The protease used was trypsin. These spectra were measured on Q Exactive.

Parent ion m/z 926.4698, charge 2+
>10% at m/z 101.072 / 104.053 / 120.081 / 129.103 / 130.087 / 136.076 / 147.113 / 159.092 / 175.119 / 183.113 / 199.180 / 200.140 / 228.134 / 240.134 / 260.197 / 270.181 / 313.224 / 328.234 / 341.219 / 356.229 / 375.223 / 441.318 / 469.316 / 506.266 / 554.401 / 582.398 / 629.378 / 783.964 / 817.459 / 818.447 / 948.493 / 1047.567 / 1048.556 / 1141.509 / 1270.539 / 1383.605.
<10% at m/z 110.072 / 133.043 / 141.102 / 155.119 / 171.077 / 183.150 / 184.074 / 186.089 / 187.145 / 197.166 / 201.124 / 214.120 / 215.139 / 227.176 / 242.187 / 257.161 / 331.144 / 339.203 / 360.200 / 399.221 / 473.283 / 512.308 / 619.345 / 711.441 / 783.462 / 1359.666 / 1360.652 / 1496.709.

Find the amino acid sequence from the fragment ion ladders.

With a charge of 2+, the precursor at m/z 926.4698 amounts to 1850.925 Da as a neutral molecule.

y ladder as read from the C-terminus, with water plus a proton (19.018) as the base:
y1 147.113: +128.095 = K
y2 260.197: +113.084 = L/I
y3 375.223: +115.026 = D
y4 506.266: +131.043 = M
y5 619.345: +113.079 = L/I
y? 1141.509: +522.164 = residues left unassigned
y? 1270.539: +129.030 = E
y? 1496.709: +226.170 = maybe L/I + L/I
Delta (MH+ - last y): 355.22 = residues left unassigned

b series from the N-terminal end, starting value H+ (1.007):
b2 200.140: +199.133 = maybe A + K; order not shown
b3 257.161: +57.021 = G
b4 356.229: +99.068 = V
b5 469.316: +113.087 = L/I
b6 582.398: +113.082 = L/I
b7 711.441: +129.043 = E

These singly charged ions give only part of the sequence: [199.133 Da]GVLLE[522.164 Da]LMDLK. Each L may be isoleucine.

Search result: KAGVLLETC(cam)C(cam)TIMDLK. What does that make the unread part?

199.133: KA, 199.132 by calculation
522.164: TC(cam)C(cam)T, 522.157 by calculation
The whole peptide comes to 1850.930 Da, against 1850.925 measured.

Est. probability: 0.99
Explained peaks: {"immonium M": 104.05, "y1-H2O+": 129.10, "y1-NH3+": 130.09, "immonium C(cam)": 133.04, "y1+": 147.11, "b2-NH3+": 183.11, "b2+": 200.14, "AGV internal": 228.13, "b3-NH3+": 240.13, "y2-H2O+": 242.19, "b3+": 257.16, "y2+": 260.20, "GVL internal": 270.18, "a4+": 328.23, "b4-NH3+": 339.20, "AGVL internal": 341.22, "b4+": 356.23, "y3+": 375.22, "a5+": 441.32, "b5+": 469.32, "y4+": 506.27, "a6+": 554.40, "b6+": 582.40, "y5+": 619.35, "b7+": 711.44, "y9+": 1141.51, "y10+": 1270.54, "y12+": 1496.71}